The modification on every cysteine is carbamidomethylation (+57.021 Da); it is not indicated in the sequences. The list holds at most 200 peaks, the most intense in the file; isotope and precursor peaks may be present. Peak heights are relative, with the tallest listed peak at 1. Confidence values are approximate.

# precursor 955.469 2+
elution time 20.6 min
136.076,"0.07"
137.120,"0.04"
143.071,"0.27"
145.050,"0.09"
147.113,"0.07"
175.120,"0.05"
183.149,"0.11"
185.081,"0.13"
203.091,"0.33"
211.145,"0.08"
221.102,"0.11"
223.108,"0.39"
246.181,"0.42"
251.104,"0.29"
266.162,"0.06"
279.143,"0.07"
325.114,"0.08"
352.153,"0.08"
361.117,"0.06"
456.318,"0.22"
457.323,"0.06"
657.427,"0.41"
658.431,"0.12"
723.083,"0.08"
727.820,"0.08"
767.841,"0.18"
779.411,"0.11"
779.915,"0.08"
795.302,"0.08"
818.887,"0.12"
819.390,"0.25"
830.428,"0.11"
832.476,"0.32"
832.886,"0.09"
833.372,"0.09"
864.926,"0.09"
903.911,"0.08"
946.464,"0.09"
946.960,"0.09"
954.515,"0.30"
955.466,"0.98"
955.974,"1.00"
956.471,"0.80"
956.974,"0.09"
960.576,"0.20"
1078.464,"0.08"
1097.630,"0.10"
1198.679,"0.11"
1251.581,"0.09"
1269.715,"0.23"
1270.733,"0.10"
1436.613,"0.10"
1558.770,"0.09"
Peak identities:
955.97: parent 2+ M+1
955.47: parent 2+
956.47: parent 2+ M+2
246.18: y2
223.11: a2
832.48: y8
251.10: b2
1269.72: y12
456.32: y4
960.58: y9
1198.68: y11
830.43: y15 2+
183.15: internal PI-CO
1097.63: y10
1436.61: b13-H2O
832.89: b15 2+
946.46: parent-H2O 2+
946.96: parent-H2O 2+ M+1
956.97: parent 2+ M+3
1078.46: b9
727.82: b13 2+
795.30: b7-H2O
211.15: internal PI
352.15: b3
147.11: y1
136.08: immonium Y
457.32: y4 M+1
361.12: internal CEA
266.16: internal HK
Peptide call: SYTCEATHKTSTSPIVK
Chance of being right: 99%
PTMs: only the fixed ones
Intensity explained: 66%
Bond coverage: 10 of 16
Measured neutral mass: 1908.923 Da
Specificity: one end was not made by the enzyme
Stretches of unproven order: S1-Y2, C4-E5, T10-S13, P14-I15

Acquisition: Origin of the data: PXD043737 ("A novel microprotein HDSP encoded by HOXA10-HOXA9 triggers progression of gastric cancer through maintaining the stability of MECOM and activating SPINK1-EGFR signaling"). Sample source (organism): Homo sapiens. The proteins had been digested by trypsin. Tandem mass spectra were obtained on Q Exactive HF by means of HCD fragmentation.